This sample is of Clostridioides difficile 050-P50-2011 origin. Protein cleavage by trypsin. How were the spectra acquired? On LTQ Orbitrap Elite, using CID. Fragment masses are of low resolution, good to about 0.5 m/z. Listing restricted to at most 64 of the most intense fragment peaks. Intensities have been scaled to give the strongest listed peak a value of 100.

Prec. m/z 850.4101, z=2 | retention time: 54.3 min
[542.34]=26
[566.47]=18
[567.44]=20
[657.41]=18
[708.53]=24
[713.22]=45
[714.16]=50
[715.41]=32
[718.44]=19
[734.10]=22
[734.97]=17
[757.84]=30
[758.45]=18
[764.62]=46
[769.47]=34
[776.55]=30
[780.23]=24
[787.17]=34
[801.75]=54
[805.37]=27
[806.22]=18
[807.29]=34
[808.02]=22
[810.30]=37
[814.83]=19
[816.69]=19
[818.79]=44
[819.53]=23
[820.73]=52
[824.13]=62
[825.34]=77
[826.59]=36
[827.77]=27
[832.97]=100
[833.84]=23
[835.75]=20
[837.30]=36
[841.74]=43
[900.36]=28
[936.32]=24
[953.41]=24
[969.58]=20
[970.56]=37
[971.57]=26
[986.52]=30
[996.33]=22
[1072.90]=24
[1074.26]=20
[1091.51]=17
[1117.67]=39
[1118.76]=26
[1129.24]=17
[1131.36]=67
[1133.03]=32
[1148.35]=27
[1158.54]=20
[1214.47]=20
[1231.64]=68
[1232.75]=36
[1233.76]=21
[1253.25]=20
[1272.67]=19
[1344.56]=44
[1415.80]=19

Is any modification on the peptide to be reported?
Yes. To be listed: oxidation on M14.

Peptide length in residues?
The peptide is 15 residues long.

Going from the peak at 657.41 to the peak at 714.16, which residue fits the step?
The separation is 56.75, consistent with glycine (G) at residue mass 57.02.

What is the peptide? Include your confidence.
ANVALNFQQGDFTM(ox)K
Est. probability: 99%
Alternatives: none

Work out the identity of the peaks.
y(4) (542.34); y(5) (657.41); y(6) (714.16); y(8) (970.56); y(9) (1117.67); y(10) (1231.64); y(11) (1344.56); y(12) (1415.80); y(12) 2+ (708.53); y(13) 2+ (757.84); b(9) (986.52); b(11) (1158.54); y(8)-NH3 (953.41); y(10)-NH3 (1214.47); b(6)-NH3 (566.47); b(9)-NH3 (969.58); p-H2O 2+ (841.74); y(8) M+1 (971.57); y(9) M+1 (1118.76); y(10) M+1 (1232.75)

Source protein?
PTS system xyloside-specific transporter subunit IID (xynD, A0AAX3H1N6), residues 203 to 217.

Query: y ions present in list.
y4, y5, y6, y8, y9, y10, y11, y12 and y13.

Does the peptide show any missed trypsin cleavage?
Missed sites: 0.

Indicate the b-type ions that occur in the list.
b9 and b11.